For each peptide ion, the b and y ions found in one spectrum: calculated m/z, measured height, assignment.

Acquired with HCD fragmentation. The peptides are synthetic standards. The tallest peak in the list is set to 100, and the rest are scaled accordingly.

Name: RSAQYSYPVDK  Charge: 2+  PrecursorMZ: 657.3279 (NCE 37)
147.11:35% y1+
262.14:87% y2+
303.65:3% b5++
315.18:3% b3+
347.17:10% b6++
361.21:10% y3+
443.24:18% b4+
458.26:47% y4+
606.30:16% b5+
621.32:4% y5+
693.33:55% b6+
708.36:1% y6+
856.39:100% b7+
953.45:5% b8+
1052.52:14% b9+
1167.54:23% b10+

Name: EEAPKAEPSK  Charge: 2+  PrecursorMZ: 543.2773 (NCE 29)
147.11:26% y1+
234.14:14% y2+
259.09:46% b2+
330.13:17% b3+
331.20:60% y3+
378.72:62% y7++
414.23:79% y8++
460.24:5% y4+
478.76:18% y9++
531.28:23% y5+
659.37:14% y6+
755.36:26% b7+
756.43:100% y7+
827.46:43% y8+

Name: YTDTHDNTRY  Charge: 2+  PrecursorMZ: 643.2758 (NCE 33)
182.08:2% y1+
265.12:17% b2+
338.18:6% y2+
380.15:10% b3+
403.18:51% y6++
439.23:8% y3+
453.71:55% y7++
481.19:5% b4+
511.22:42% y8++
552.74:42% b9++
553.27:42% y4+
561.74:100% y9++
618.25:5% b5+
668.30:77% y5+
733.28:6% b6+
805.36:63% y6+
906.41:37% y7+
1021.43:60% y8+
1122.48:15% y9+

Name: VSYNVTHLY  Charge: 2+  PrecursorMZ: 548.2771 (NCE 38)
182.08:15% y1+
187.11:52% b2+
295.17:17% y2+
350.17:1% b3+
432.22:100% y3+
464.21:14% b4+
533.27:48% y4+
632.34:15% y5+
746.38:24% y6+
801.39:2% b7+
909.45:9% y7+
996.48:13% y8+

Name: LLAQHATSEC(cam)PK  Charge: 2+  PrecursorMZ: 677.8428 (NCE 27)
147.11:3% y1+
227.18:34% b2+
244.17:45% y2+
298.21:15% b3+
404.20:19% y3+
426.27:11% b4+
465.21:29% y8++
529.24:17% y9++
533.24:7% y4+
563.33:24% b5+
564.76:100% y10++
620.27:14% y5+
621.30:39% y11++
634.37:16% b6+
721.32:35% y6+
735.41:8% b7+
792.36:60% y7+
929.41:77% y8+
951.49:11% b9+
1057.47:15% y9+
1111.52:25% b10+
1128.51:28% y10+

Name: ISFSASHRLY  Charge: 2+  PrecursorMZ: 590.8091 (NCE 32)
182.08:35% y1+
201.12:24% b2+
338.18:6% y5++
373.70:5% y6++
417.22:27% y7++
435.22:6% b4+
443.73:22% b8++
451.27:12% y3+
490.75:49% y8++
500.27:7% b9++
534.27:63% y9++
588.33:22% y4+
675.36:63% y5+
746.39:44% y6+
833.43:100% y7+
980.49:62% y8+
1067.53:44% y9+

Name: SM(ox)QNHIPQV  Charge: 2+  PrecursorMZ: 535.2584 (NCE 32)
118.09:10% y1+
235.07:24% b2+
246.14:15% y2+
307.62:9% b5++
343.20:89% y3+
363.13:13% b3+
364.16:18% b6++
412.69:13% b7++
456.28:5% y4+
476.72:7% b8++
477.18:6% b4+
593.34:2% y5+
614.24:92% b5+
707.38:2% y6+
727.32:100% b6+
824.37:8% b7+
835.44:4% y7+
952.43:11% b8+

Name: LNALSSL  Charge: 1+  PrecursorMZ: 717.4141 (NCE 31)
132.10:5% y1+
219.13:7% y2+
228.13:40% b2+
299.17:100% b3+
306.17:5% y3+
412.26:6% b4+
499.29:5% b5+
586.32:5% b6+
604.33:4% y6+

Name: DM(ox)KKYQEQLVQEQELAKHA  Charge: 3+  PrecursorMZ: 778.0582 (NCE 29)
227.11:100% y2+
263.07:37% b2+
355.21:26% y3+
391.16:11% b3+
426.25:37% y4+
463.24:11% y8++
470.22:5% b7++
519.26:26% b4+
527.27:21% y9++
534.24:37% b8++
539.33:26% y5+
576.80:79% y10++
590.79:53% b9++
633.35:11% y11++
640.32:42% b10++
668.37:32% y6+
682.32:16% b5+
704.35:21% b11++
761.90:5% y13++
768.87:21% b12++
796.43:32% y7+
810.38:11% b6+
825.93:5% y14++
832.90:11% b13++
897.42:11% b14++
907.46:37% y15++
925.47:63% y8+
939.42:11% b7+
953.96:5% b15++
971.51:21% y16++
989.48:5% b16++
1035.55:26% y17++
1053.53:74% y9+
1067.48:11% b8+
1152.60:42% y10+
1180.57:11% b9+
1265.68:11% y11+
1279.64:11% b10+

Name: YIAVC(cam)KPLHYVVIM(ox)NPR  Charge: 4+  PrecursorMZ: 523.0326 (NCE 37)
136.59:5% y2++
175.12:70% y1+
272.17:100% y2+
277.15:86% b2+
323.67:8% y5++
348.19:77% b3+
368.20:10% b6++
386.21:63% y3+
533.25:99% y4+
541.79:25% b9++
572.80:31% y9++
623.33:12% b10++
646.33:71% y5+
677.87:29% y11++
735.39:15% b6+
741.92:11% y12++
745.40:80% y6+
821.93:18% y13++
844.47:57% y7+
871.47:10% y14++
1007.53:37% y8+